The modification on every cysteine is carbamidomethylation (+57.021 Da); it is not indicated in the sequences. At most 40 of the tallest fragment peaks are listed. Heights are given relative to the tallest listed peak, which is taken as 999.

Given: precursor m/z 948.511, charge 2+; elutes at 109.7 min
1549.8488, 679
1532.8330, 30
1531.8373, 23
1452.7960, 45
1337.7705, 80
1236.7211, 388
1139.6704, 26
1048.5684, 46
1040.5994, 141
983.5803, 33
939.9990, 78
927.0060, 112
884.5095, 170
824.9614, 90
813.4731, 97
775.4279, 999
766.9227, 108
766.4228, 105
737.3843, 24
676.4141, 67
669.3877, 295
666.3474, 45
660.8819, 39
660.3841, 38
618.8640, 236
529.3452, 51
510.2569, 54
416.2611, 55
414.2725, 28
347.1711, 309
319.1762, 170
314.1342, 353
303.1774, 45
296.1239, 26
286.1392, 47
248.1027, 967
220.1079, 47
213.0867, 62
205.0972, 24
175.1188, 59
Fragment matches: 175.1188 y1 | 303.1774 y2 | 416.2611 y3 | 529.3452 y4 | 676.4141 y5 | 813.4731 y6 | 884.5095 y7 | 983.5803 y8 | 1040.5994 y9 | 1139.6704 y10 | 1236.7211 y11 | 618.8640 y11^2+ | 1337.7705 y12 | 669.3877 y12^2+ | 1452.7960 y13 | 1549.8488 y14 | 775.4279 y14^2+ | 824.9614 y15^2+ | 248.1027 b2 | 347.1711 b3 | 660.3841 y12-H2O^2+ | 1531.8373 y14-H2O | 1532.8330 y14-NH3 | 766.4228 y14-H2O^2+ | 220.1079 a2 | 319.1762 a3 | 939.9990 parent-NH3^2+ | 213.0867 int PD | 296.1239 int PDT-H2O | 314.1342 int PDT | 510.2569 int PDTPV | 660.8819 y12-H2O^2+ M+1 | 766.9227 y14-H2O^2+ M+1
Top hit: [+43.0058]-GFVPDTPVGVAHFLLQR (confident)
Elemental formula: C88H134N24O23 | Monoisotopic mass: 1895.0054 Da | Share of listed intensity explained: 95% | Bond coverage: 15 of 16 | Protein: IQ motif and SEC7 domain-containing protein 1 (IQSEC1, Q6DN90) | Protein positions: 550-566 | Organism: Homo sapiens | Neutral mass: 1895.007 Da

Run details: Sampled organism(s): Homo sapiens. Sample details: strain: U2OS; treatment: hydroxyurea; time: 2 h; extract: His10-SUMO-2 conjugate purification (denaturing). Digestion was done with trypsin. How were the ions fragmented? By HCD.